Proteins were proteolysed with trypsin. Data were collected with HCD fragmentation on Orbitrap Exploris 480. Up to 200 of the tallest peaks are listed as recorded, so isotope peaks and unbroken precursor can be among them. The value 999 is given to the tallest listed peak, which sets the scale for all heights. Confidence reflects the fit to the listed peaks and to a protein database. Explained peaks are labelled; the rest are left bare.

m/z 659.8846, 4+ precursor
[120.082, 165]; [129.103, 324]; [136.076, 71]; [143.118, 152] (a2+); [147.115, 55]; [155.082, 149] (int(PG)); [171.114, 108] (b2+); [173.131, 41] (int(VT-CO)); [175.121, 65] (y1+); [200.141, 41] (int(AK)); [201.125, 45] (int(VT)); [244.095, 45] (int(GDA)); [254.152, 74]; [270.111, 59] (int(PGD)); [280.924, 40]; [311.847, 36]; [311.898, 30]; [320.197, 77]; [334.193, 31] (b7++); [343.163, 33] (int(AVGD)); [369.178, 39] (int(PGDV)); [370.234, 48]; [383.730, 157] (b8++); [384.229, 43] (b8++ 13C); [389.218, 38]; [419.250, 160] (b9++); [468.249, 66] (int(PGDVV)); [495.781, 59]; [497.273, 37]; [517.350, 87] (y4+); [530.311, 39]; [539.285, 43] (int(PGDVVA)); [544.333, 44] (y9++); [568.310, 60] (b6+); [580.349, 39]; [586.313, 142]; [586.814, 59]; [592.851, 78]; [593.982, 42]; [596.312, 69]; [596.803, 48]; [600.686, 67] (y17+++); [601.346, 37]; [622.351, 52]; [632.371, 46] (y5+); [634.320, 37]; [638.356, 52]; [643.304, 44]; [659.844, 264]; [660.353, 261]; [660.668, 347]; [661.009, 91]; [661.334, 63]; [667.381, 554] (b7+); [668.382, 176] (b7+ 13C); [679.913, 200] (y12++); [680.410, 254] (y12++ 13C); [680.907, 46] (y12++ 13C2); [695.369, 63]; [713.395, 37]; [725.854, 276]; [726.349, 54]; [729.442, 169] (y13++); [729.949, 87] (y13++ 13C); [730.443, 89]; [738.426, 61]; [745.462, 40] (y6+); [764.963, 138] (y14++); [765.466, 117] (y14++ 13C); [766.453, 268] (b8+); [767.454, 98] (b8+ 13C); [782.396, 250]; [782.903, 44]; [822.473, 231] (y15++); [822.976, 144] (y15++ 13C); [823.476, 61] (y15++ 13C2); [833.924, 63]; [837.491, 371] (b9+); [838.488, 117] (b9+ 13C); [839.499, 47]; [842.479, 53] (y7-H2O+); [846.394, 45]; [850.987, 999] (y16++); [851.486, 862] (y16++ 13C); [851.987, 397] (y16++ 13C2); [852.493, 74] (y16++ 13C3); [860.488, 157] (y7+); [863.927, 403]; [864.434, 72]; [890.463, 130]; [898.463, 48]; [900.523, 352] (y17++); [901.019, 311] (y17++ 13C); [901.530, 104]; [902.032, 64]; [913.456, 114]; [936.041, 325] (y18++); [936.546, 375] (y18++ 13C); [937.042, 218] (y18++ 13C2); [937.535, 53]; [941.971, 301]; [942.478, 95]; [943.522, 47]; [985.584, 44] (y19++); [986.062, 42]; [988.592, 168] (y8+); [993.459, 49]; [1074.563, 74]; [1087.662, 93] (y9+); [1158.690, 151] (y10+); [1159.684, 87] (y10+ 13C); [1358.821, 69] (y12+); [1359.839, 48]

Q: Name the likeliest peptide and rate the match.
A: VAKPGDVVAVGDAVTVAVKDIDLTKR
ID confidence: near certain, 99%
Alternatives: none found

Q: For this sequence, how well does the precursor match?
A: Expected m/z 659.8800; deviation +7.0 ppm.

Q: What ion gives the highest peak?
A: The peak at m/z 850.987 belongs to y16++, i.e. the last 16 residues (GDAVTVAVKDIDLTKR), charge 2+.